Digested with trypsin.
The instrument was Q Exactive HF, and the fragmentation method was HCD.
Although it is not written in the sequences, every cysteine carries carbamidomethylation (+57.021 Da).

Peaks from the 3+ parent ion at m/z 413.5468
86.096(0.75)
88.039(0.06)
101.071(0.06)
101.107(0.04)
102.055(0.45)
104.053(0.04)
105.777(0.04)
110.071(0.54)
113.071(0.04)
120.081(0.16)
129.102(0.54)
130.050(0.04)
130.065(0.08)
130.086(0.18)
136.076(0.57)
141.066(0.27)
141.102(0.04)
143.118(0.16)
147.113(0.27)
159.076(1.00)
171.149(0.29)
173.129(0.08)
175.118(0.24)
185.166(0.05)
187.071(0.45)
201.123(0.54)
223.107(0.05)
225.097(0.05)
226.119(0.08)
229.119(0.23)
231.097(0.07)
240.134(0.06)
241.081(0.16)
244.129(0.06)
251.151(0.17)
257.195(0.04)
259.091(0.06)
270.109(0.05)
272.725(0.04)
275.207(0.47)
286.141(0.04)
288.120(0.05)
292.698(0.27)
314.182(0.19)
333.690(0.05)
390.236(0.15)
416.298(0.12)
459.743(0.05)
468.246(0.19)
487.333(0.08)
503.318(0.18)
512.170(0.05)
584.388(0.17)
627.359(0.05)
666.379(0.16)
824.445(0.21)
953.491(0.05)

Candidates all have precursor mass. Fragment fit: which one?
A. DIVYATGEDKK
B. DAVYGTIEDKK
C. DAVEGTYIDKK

C, i.e. DAVEGTYIDKK. Number of matched b and y ions: 4 for A, 6 for B and 10 for C.

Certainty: confident, 99%
Peaks accounted for:
immonium L/I	86.096
a1	88.039
immonium K	101.107
immonium E	102.055
y1-H2O	129.102
y1-NH3	130.086
immonium Y	136.076
y1	147.113
a2	159.076
b2	187.071
int VE-CO	201.123
int VE	229.119
int DK	244.129
y2-H2O	257.195
int EGT-H2O	270.109
y2	275.207
b3	286.141
int EGT	288.120
y5²⁺	333.690
y3	390.236
y8-H2O²⁺	468.246
y4	503.318
y5	666.379
y7	824.445
y8	953.491